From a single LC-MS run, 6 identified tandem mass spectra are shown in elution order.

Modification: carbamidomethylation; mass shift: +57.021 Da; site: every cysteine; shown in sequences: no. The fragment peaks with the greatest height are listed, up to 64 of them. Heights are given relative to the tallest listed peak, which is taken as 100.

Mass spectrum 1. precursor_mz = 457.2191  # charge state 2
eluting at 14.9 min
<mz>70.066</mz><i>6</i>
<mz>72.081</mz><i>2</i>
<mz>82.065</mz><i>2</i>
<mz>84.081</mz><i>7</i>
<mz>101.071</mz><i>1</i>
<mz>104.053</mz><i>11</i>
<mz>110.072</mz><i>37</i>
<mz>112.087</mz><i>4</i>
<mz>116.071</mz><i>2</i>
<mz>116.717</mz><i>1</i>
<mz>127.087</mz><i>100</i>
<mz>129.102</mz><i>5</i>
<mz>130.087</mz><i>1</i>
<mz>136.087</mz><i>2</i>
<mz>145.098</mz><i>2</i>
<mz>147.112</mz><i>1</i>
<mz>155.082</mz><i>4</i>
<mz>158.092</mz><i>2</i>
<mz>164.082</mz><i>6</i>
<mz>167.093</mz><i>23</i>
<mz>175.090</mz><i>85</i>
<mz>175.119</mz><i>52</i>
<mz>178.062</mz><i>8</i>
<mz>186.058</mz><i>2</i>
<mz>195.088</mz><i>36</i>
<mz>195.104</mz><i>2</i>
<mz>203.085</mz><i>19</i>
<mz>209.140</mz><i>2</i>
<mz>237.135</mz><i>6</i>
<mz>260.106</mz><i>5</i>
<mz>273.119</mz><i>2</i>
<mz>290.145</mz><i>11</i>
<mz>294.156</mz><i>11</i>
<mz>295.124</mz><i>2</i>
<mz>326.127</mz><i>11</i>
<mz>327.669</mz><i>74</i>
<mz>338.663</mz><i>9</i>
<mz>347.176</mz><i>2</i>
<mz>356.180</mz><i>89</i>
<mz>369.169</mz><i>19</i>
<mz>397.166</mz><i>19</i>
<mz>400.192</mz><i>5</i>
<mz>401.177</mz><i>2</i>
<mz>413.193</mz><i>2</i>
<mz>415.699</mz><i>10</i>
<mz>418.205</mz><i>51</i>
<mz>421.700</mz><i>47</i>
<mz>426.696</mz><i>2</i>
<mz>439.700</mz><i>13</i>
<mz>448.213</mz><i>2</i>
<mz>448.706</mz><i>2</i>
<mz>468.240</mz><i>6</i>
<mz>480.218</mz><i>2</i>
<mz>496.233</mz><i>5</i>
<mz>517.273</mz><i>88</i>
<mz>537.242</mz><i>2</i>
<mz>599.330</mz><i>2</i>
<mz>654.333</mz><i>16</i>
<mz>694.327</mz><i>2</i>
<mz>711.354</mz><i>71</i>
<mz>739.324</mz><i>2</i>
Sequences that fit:
1. AMGHVQDR - 99%
Modified residues: none | Elemental formula: C36H60N14O12S | Source protein: Protein smoothened (smo, P91682) | Position in protein: 368-375 | Observed mass: 912.424 Da
Fragment matches: 175.119 y1+; 290.145 y2+; 418.205 y3+; 517.273 y4+; 654.333 y5+; 327.669 y5++; 711.354 y6+; 356.180 y6++; 421.700 y7++; 203.085 b2+; 260.106 b3+; 397.166 b4+; 496.233 b5+; 739.324 b7+; 158.092 y1-NH3+; 273.119 y2-NH3+; 400.192 y3-H2O+; 401.177 y3-NH3+; 694.327 y6-NH3+; 347.176 y6-H2O++; 175.090 a2+; 369.169 a4+; 468.240 a5+; 448.213 parent-H2O++; 448.706 parent-NH3++; 167.093 internal GH-CO; 195.088 internal GH; 209.140 internal HV-CO; 237.135 internal HV; 294.156 internal GHV; 326.127 internal MGH; 480.218 internal HVQD; 72.081 Imm-V; 101.071 Imm-Q; 104.053 Imm-M; 110.072 Imm-H; 112.087 Imm-R-NH3

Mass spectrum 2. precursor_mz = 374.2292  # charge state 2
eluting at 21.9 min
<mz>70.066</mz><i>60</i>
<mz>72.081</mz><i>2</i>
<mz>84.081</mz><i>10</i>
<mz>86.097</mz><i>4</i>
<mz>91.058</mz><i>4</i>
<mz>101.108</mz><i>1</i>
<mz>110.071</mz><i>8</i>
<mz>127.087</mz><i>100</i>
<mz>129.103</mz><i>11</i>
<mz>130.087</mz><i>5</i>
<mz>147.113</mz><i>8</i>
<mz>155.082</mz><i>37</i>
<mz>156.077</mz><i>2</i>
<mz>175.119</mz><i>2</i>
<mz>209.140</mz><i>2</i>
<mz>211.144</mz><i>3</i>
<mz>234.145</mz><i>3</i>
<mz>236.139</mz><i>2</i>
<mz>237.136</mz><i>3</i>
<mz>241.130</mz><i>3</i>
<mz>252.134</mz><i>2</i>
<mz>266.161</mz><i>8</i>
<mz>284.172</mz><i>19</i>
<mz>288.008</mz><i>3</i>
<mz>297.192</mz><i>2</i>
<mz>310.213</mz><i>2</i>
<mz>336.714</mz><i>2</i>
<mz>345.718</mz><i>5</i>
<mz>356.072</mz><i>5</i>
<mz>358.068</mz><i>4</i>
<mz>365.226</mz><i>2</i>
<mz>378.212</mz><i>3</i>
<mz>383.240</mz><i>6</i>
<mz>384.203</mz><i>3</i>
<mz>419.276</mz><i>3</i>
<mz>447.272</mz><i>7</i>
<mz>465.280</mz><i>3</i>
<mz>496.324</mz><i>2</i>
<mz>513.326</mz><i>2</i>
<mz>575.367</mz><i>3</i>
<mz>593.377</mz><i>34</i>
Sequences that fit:
1. GPPLVHK - 99%
Modified residues: none | Elemental formula: C35H58N10O8 | Source protein: GH11935p (Ostgamma, Q8SY53) | Position in protein: 238-244 | Observed mass: 746.444 Da
Fragment matches: 147.113 y1+; 284.172 y2+; 383.240 y3+; 496.324 y4+; 593.377 y5+; 297.192 y5++; 345.718 y6++; 155.082 b2+; 252.134 b3+; 129.103 y1-H2O+; 130.087 y1-NH3+; 266.161 y2-H2O+; 127.087 a2+; 365.226 parent-H2O++; 209.140 internal VH-CO; 211.144 internal PL; 237.136 internal VH; 310.213 internal PLV; 447.272 internal PLVH; 70.066 Imm-P; 72.081 Imm-V; 84.081 Imm-K-NH3; 86.097 Imm-L/I; 101.108 Imm-K; 110.071 Imm-H

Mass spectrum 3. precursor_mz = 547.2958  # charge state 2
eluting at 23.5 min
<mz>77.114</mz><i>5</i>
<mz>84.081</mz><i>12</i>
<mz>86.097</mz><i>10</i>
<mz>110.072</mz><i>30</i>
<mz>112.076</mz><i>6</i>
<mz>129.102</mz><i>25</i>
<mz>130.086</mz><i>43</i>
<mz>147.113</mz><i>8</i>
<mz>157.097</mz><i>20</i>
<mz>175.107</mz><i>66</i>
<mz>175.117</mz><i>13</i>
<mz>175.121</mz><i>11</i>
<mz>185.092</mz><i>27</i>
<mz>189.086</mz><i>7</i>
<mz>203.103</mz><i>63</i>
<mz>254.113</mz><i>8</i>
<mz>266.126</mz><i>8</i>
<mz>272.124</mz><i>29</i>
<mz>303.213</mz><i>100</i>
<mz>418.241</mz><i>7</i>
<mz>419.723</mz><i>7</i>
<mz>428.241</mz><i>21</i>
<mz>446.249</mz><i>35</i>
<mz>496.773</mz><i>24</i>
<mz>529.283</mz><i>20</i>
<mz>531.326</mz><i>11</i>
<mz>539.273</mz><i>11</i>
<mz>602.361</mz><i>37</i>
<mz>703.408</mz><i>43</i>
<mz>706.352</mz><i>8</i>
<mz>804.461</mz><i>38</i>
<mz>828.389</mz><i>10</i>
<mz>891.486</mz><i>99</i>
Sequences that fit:
1. TTSTTALDKR - 99%
Modified residues: none | Elemental formula: C44H80N14O18 | Source protein: GH05104p (150482_at, Q9VCD2) | Position in protein: 488-497 | Observed mass: 1092.577 Da
Fragment matches: 175.121 y1+; 303.213 y2+; 418.241 y3+; 531.326 y4+; 602.361 y5+; 703.408 y6+; 804.461 y7+; 891.486 y8+; 446.249 y8++; 496.773 y9++; 203.103 b2+; 185.092 b2-H2O+; 272.124 b3-H2O+; 175.107 a2+; 189.086 internal TS; 84.081 Imm-K-NH3; 86.097 Imm-L/I

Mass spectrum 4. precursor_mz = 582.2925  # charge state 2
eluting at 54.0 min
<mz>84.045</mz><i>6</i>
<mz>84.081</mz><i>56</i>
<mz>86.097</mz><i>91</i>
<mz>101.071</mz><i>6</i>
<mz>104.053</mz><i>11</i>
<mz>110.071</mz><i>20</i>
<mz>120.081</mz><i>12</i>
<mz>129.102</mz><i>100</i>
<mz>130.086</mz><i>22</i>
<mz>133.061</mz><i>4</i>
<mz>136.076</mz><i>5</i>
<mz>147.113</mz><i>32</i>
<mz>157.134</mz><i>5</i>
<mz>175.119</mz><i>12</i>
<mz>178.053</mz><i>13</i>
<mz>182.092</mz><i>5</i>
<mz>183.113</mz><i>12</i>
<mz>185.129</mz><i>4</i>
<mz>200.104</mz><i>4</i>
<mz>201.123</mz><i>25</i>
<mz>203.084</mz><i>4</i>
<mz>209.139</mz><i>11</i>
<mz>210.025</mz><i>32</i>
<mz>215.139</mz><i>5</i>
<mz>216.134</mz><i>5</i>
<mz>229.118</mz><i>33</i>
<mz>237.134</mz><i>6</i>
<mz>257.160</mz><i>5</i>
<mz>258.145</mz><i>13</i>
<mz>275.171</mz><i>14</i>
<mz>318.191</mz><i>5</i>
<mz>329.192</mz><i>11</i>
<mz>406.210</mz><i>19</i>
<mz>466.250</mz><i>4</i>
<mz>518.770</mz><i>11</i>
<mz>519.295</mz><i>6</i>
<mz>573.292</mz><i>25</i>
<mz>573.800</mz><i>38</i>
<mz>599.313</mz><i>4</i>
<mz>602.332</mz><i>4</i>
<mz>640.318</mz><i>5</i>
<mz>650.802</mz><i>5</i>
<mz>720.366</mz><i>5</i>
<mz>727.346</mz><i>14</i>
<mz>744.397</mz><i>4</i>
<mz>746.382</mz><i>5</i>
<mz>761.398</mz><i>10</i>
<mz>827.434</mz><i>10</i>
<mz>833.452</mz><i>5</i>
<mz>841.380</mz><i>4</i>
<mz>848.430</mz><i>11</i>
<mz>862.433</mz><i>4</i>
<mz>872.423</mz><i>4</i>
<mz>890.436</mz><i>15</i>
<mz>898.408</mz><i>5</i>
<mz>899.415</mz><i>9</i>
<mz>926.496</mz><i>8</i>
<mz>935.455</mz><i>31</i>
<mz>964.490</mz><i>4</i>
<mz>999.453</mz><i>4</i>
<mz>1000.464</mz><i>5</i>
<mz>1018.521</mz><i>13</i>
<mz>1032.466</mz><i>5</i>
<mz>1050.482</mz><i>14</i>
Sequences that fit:
1. LDSSNQLMQK - 99%
Modified residues: none | Elemental formula: C47H82N14O18S | Source protein: Adipokinetic hormone receptor, isoform C (AkhR, Q7KTL9) | Position in protein: 346-355 | Observed mass: 1162.570 Da
Fragment matches: 147.113 y1+; 275.171 y2+; 406.210 y3+; 519.295 y4+; 761.398 y6+; 848.430 y7+; 935.455 y8+; 1050.482 y9+; 229.118 b2+; 129.102 y1-H2O+; 130.086 y1-NH3+; 257.160 y2-H2O+; 258.145 y2-NH3+; 1032.466 y9-H2O+; 999.453 b9-H2O+; 201.123 a2+; 573.292 parent-H2O++; 84.045 Imm-Q-NH3; 84.081 Imm-K-NH3; 86.097 Imm-L/I; 101.071 Imm-Q; 104.053 Imm-M; 1000.464 b9-H2O+ isotope

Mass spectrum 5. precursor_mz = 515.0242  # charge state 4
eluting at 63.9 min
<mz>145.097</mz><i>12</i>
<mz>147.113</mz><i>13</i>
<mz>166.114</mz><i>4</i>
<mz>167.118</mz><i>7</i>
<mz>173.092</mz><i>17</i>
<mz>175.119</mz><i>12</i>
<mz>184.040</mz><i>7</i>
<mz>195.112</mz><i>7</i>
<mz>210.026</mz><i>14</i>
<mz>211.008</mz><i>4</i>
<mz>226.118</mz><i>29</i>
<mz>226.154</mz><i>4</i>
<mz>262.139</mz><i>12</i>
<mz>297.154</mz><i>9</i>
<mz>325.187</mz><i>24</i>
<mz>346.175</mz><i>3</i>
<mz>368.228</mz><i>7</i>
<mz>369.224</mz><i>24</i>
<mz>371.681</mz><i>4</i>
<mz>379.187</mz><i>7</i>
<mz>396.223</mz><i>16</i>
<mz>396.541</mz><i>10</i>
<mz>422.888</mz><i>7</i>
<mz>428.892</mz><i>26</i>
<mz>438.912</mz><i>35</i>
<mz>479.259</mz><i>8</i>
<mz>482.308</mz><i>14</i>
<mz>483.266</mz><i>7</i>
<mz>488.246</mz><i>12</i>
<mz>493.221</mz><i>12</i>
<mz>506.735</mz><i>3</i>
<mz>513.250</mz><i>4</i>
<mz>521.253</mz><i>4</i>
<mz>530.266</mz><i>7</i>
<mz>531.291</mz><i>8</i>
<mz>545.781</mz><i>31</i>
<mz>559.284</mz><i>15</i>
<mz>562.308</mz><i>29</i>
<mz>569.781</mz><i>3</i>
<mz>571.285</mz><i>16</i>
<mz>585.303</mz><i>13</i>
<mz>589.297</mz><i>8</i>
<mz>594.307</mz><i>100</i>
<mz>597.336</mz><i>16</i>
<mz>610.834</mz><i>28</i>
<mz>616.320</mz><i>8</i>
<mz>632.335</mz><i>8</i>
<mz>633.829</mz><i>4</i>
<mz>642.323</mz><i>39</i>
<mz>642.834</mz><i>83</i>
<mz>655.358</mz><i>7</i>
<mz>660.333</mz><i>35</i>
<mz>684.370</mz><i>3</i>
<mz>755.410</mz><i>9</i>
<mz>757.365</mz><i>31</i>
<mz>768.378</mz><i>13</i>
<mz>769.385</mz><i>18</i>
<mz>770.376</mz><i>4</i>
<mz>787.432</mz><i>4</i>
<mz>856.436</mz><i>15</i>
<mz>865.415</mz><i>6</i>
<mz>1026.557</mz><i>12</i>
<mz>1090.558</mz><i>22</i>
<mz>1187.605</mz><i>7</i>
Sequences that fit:
1. APQVYTIPPPKEQM[+15.9949]AKDK - 99%
Modified residues: oxidation on M14 | Elemental formula: C92H149N23O28S | Observed mass: 2056.068 Da
Fragment matches: 147.113 y1+; 262.139 y2+; 865.415 y7+; 1090.558 y9+; 545.781 y9++; 1187.605 y10+; 594.307 y10++; 396.541 y10+++; 642.834 y11++; 428.892 y11+++; 297.154 b3+; 396.223 b4+; 559.284 b5+; 660.333 b6+; 488.246 y8-H2O++; 1026.557 y9-CH4SO+; 562.308 y10-CH4SO++; 585.303 y10-H2O++; 610.834 y11-CH4SO++; 633.829 y11-H2O++; 642.323 b6-H2O+; 755.410 b7-H2O+; 368.228 a4+; 531.291 a5+; 632.335 a6+; 167.118 internal PP-CO; 195.112 internal PP; 226.118 internal PQ; 226.154 internal PK; 325.187 internal PQV; 589.297 internal PQVYT

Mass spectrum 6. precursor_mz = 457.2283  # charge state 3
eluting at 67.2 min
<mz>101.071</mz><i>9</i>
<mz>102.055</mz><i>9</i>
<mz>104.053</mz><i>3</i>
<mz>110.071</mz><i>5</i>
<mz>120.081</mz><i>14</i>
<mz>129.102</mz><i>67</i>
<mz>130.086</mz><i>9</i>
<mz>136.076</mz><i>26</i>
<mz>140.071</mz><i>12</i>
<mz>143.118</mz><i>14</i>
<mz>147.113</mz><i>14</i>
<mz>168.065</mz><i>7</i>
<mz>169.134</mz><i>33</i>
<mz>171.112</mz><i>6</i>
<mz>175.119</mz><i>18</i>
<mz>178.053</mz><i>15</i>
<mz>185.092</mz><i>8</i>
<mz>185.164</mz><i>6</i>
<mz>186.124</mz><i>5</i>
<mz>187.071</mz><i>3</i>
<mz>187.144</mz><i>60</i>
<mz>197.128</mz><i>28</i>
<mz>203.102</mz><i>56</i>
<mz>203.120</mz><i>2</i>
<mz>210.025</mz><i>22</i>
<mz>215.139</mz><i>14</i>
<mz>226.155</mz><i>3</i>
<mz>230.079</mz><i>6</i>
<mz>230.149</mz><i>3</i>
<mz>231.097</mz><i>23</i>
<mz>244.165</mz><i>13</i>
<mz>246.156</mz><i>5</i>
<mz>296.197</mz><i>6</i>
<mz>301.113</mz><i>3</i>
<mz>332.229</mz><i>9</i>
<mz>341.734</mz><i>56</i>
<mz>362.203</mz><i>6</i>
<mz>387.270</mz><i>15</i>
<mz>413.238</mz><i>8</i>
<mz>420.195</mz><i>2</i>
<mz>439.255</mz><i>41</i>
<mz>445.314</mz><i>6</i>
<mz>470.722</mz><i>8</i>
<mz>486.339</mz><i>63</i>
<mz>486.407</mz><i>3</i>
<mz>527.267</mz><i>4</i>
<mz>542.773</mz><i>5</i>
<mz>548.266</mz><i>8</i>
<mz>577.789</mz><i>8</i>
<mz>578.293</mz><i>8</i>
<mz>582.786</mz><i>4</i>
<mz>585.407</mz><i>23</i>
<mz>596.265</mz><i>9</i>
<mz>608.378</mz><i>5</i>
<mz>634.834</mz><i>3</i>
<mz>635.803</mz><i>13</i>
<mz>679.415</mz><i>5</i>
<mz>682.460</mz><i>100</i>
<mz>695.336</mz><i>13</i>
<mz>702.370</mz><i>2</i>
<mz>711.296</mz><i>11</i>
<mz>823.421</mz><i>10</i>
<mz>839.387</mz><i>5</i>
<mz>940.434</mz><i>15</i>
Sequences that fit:
1. VADNFKFGETNK - 90%
Modified residues: none | Elemental formula: C61H92N16O20 | Source protein: Elongation factor 1-gamma (eEF1gamma, Q9NJH0) | Position in protein: 31-42 | Observed mass: 1368.663 Da
Fragment matches: 147.113 y1+; 362.203 y3+; 548.266 y5+; 695.336 y6+; 823.421 y7+; 542.773 y9++; 635.803 y11++; 171.112 b2+; 129.102 y1-H2O+; 130.086 y1-NH3+; 143.118 a2+; 102.055 Imm-E; 120.081 Imm-F

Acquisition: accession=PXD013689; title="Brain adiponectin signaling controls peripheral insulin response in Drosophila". Origin (species): Drosophila melanogaster. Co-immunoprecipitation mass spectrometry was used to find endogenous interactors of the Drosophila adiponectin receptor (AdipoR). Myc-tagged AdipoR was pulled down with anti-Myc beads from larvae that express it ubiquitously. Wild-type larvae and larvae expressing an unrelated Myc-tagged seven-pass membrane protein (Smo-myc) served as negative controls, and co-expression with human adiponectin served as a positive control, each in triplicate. Anti-Myc µMACS immunoprecipitation from whole larval lysate, SDS elution, trypsin digestion, nanoLC-MS/MS on EASY-nLC 1000 with Q Exactive Plus; Mascot/Proline identification, spectral-count quantification with an edgeR negative-binomial test. Peptides were produced with trypsin as the protease.